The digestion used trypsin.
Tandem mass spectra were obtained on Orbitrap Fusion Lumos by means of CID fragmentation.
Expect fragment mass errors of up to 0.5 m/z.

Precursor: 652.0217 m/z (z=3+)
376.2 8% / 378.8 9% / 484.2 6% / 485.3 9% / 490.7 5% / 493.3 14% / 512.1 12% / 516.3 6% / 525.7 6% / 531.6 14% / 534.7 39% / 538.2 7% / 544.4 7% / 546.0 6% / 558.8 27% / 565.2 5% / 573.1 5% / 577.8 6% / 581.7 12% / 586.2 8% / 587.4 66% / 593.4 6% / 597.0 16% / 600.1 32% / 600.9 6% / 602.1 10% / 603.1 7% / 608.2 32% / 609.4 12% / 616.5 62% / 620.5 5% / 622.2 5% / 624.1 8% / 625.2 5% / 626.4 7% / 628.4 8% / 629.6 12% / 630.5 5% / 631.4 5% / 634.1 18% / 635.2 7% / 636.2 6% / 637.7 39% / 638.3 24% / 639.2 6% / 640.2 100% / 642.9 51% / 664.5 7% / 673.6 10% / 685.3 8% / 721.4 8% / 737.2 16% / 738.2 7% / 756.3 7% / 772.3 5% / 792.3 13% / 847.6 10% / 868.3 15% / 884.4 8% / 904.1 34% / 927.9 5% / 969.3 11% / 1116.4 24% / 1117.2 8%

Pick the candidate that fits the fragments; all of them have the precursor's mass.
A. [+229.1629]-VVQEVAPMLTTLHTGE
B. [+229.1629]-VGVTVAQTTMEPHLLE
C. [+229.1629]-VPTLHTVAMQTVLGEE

[+229.1629]-VGVTVAQTTMEPHLLE, listed as B.

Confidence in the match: 0.99
Assignments:
mz,ion
378.8,b6^2
485.3,b3 or y8^2
493.3,b8^2
534.7,b9-18^2
586.2,b4
600.1,y10^2
608.2,y5
673.6,b11^2
685.3,b5
737.2,y6
738.2,y6 iso1
756.3,b6
847.6,b14^2
868.3,y7
884.4,b7
904.1,b15^2
969.3,y8